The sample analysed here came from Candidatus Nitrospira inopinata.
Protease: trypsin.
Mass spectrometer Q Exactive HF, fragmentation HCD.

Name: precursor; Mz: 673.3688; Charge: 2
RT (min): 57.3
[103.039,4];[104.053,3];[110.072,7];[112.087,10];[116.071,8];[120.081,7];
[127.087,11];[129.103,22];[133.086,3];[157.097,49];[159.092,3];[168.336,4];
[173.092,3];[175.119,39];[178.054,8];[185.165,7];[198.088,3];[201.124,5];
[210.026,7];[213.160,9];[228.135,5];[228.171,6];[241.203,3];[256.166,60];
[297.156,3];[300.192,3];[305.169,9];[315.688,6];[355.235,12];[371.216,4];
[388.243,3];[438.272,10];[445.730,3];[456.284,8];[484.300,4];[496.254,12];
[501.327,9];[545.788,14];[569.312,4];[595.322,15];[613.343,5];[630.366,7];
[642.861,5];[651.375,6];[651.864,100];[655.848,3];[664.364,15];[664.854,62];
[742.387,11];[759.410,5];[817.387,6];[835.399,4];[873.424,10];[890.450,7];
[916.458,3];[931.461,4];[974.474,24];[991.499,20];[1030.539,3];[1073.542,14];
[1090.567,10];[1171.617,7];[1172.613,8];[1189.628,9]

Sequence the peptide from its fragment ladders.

Precursor m/z 673.3688, charge 2+, neutral mass 1344.723 Da.

From a start of water plus a proton (19.018), the y ions read from the C-terminal end:
y1 175.119: +156.101 = R
y3 388.243: +213.124 = a gap that could be G + R, or N + V
y4 501.327: +113.084 = L/I
y5 630.366: +129.039 = E
y6 759.410: +129.044 = E
y7 890.450: +131.040 = M
y8 991.499: +101.049 = T
y9 1090.567: +99.068 = V
y10 1189.628: +99.061 = V
Beyond the last y ion, up to the whole peptide (MH+): 156.10 = a gap that could be R, or G + V

b ladder as read from the N-terminus, with a proton (1.007) as the base:
b? 157.097: +156.090 = a gap that could be R, or G + V
b? 256.166: +99.069 = V
b? 355.235: +99.069 = V
b? 456.284: +101.049 = T
b? 1171.617: +715.333 = a gap, left open
MH+ - H2O - last b ion: 156.10 = R

So far the sequence reads <156.090>VVTMEEL<213.124>R, with masses in place of the unread parts. Each L may be isoleucine.

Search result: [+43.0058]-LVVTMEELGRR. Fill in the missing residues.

Gap 156.090 -> [+43.0058]-L (156.090)
Gap 213.124 -> GR (213.123)
Calculated mass 1344.718 Da; observed 1344.723 Da.

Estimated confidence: 0.90
Explained peaks: y1 = 175.12, y3 = 388.24, y4 = 501.33, y5 = 630.37, y5 2+ = 315.69, y6 = 759.41, y7 = 890.45, y7 2+ = 445.73, y8 = 991.50, y8 2+ = 496.25, y9 = 1090.57, y9 2+ = 545.79, y10 = 1189.63, y10 2+ = 595.32, b1 = 157.10, b2 = 256.17, b3 = 355.24, b4 = 456.28, b10 = 1171.62, y3-NH3 = 371.22, y4-NH3 = 484.30, y5-NH3 = 613.34, y6-NH3 = 742.39, y7-NH3 = 873.42, y8-NH3 = 974.47, y9-NH3 = 1073.54, y10-NH3 = 1172.61, b4-H2O = 438.27, b5-H2O = 569.31, a1 = 129.10, a2 = 228.17, p-H2O 2+ = 664.36, p-NH3 2+ = 664.85, int(VT) = 201.12, int(VVT) = 300.19, imm(M) = 104.05, imm(R-NH3) = 112.09